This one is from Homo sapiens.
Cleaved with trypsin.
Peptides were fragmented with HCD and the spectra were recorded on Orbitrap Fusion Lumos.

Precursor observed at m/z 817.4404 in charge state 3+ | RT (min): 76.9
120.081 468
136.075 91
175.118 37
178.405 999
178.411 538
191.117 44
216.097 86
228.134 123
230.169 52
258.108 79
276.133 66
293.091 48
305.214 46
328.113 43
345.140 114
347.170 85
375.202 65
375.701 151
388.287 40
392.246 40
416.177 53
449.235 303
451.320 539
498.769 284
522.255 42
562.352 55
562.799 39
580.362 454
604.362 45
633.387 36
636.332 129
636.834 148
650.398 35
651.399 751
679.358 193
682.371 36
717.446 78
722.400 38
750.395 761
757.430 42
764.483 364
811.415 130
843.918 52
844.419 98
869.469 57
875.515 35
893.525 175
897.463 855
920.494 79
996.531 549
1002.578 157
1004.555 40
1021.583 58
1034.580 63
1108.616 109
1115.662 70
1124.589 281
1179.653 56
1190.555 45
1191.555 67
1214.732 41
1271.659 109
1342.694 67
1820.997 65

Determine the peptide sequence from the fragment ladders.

The 3+ precursor ion, m/z 817.4404, has neutral mass 2449.299 Da.

y ladder from the C-terminus, baseline water + proton = 19.018:
y1 451.320: +432.302 = K(+304.21)
y2 580.362: +129.042 = E
y3 651.399: +71.037 = A
y4 764.483: +113.084 = L/I
y5 893.525: +129.042 = E
y6 1021.583: +128.058 = Q
y7 1108.616: +87.033 = S
y8 1179.653: +71.037 = A
MH+ - last y ion: 1270.65 = an unassigned stretch

From the N-terminus, the b series, with one proton (1.007) as its origin:
b1 392.246: +391.239 = S with the terminal +304.21
b ion 679.358: +287.112 = a gap that fits T + W (order open)
b ion 750.395: +71.037 = A
b ion 897.463: +147.068 = F
b ion 996.531: +99.068 = V
b ion 1124.589: +128.058 = Q
b ion 1271.659: +147.070 = F
b ion 1342.694: +71.035 = A

That gives [TMTpro]-S[gap 287.112]AFVQFASQELAEK[TMTpro]; these steps do not settle the rest. L is written for L/I.

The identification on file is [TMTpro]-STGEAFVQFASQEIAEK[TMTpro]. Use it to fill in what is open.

287.112 = TGE (calculated 287.112)
The peptide's calculated mass is 2449.299 Da.

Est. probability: 0.99
Explained peaks: 120.081 (immonium F), 216.097 (internal-SQ), 228.134 (internal-VQ), 258.108 (internal-QE), 276.133 (internal-QF), 305.214 (whole tag), 345.140 (internal-SQE), 347.170 (internal-QFA), 375.202 (internal-FVQ), 392.246 (b1), 416.177 (internal-ASQE), 451.320 (y1), 562.352 (y2-H2O), 580.362 (y2), 633.387 (y3-H2O), 651.399 (y3), 679.358 (b4), 722.400 (a5), 750.395 (b5), 764.483 (y4), 869.469 (a6), 875.515 (y5-H2O), 893.525 (y5), 897.463 (b6), 996.531 (b7), 1004.555 (y6-NH3), 1021.583 (y6), 1108.616 (y7), 1124.589 (b8), 1179.653 (y8), 1271.659 (b9), 1342.694 (b10)